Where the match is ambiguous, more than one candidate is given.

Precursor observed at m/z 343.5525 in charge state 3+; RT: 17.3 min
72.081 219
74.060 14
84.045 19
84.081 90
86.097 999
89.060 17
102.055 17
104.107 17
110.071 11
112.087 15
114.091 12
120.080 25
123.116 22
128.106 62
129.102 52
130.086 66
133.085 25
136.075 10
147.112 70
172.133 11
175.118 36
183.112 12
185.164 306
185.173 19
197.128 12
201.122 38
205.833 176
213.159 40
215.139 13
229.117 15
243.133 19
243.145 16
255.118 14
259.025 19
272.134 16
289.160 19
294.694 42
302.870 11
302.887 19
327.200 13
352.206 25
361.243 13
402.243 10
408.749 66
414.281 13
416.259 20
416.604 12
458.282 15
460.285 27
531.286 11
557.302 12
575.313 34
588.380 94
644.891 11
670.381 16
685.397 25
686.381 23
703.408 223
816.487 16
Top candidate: LVLDKEAIK
Est. probability: 0.90
Calculated mass: 1027.6277 Da
Precursor mass error: +7.7 ppm
Matched intensity: 74%
Bond coverage: 6 of 8
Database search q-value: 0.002
Source protein: Dynein axonemal heavy chain 7 (Dnah7a, E9Q0T8)
Position in protein: 406-414
Species: Mus musculus
Annotated peaks: L/I immonium 86.097 | a2 185.164 | y6 703.408 | V immonium 72.081 | y5 588.380 | K-NH3 immonium 84.081 | y1 147.112 | y7^2 408.749 | y1-NH3 130.086 | y1-H2O 129.102 | y5^2 294.694 | b2 213.159 | y4 460.285 | y6^2 352.206 | y6-H2O 685.397 | y6-NH3 686.381 | E-H2O immonium 84.045 | E immonium 102.055 | y7 816.487 | y8^2 458.282 | y1^2 74.060

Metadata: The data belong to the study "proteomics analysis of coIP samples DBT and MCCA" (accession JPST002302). Sampled organism(s): Mus musculus. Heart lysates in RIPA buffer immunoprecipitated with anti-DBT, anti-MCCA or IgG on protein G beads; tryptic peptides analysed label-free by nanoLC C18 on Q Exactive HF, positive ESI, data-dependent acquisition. The sample: genotype: wild type; treatment: anti-MCCA antibody pull-down. Proteins were proteolysed with trypsin. Frag. method: HCD.